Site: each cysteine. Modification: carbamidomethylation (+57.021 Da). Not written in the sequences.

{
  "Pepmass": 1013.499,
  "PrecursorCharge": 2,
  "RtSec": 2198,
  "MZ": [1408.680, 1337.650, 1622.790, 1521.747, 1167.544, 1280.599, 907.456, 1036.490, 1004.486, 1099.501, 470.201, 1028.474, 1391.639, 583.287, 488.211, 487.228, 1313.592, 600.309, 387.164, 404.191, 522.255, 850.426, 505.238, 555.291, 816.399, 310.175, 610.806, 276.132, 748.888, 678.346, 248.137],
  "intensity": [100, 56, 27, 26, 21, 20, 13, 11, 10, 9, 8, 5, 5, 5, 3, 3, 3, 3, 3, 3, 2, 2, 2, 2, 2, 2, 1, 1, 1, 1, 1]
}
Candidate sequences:
1. QFQTIAGLMEGTARPDYK, probability 90%
Modified residues: none; Monoisotopic mass: 2024.9990 Da; Intensity explained: 90%; Source protein: H(+)-exporting diphosphatase (PPAR00522_LOCUS9440, A0A6U0VPJ2); Position in protein: 618-635; Observed mass: 2024.983 Da; Order taken from the database: Q1-F2, T12-A13, P15-D16, Y17-K18
Fragment assignments:
m/z 248.137: a2
m/z 276.132: b2
m/z 310.175: y2
m/z 387.164: b3-NH3
m/z 404.191: b3
m/z 487.228: b4-H2O
m/z 488.211: b4-NH3
m/z 505.238: b4
m/z 522.255: y4
m/z 600.309: b5-H2O
m/z 678.346: y5
m/z 850.426: y7
m/z 907.456: y8
m/z 1004.486: p-H2O++
m/z 1036.490: y9
m/z 1167.544: y10
m/z 1280.599: y11
m/z 1337.650: y12
m/z 1391.639: y13-NH3
m/z 1408.680: y13
m/z 1521.747: y14
m/z 1622.790: y15

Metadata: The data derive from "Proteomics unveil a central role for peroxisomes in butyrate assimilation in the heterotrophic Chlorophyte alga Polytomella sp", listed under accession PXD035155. The sample derives from Polytomella sp. SAG 198.80. The sample: strain: SAG 198.80; material: cells; medium: HBP medium with butyrate (1 gC/L); time: exponential growth phase. The peptides result from digestion with trypsin. Data acquired on Q Exactive HF.